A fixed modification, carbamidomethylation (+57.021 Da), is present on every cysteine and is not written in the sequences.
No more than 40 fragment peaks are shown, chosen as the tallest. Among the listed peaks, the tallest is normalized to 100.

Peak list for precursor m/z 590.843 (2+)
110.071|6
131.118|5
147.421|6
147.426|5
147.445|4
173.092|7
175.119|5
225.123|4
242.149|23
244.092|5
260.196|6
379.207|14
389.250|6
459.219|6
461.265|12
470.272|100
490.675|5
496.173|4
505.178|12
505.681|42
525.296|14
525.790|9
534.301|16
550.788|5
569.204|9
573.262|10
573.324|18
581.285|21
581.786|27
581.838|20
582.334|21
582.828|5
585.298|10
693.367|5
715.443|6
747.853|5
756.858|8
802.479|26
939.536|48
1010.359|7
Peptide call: IQHSNIVTLR - very strong
Intensity explained: 59%
Annotation: {"y8++": 470.272, "y8": 939.536, "y7": 802.479, "b2": 242.149, "prec-NH3++": 582.334, "prec-H2O++": 581.838, "y9++": 534.301, "b3": 379.207, "y9-H2O++": 525.296, "y8-H2O++": 461.265, "y9-NH3++": 525.790, "y3": 389.250, "immonium H": 110.071, "y6": 715.443, "y1": 175.119, "b6": 693.367, "b2-NH3": 225.123}

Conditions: Sample details: run type: standard. Fragmentation was done with HCD. Material: synthetic peptides.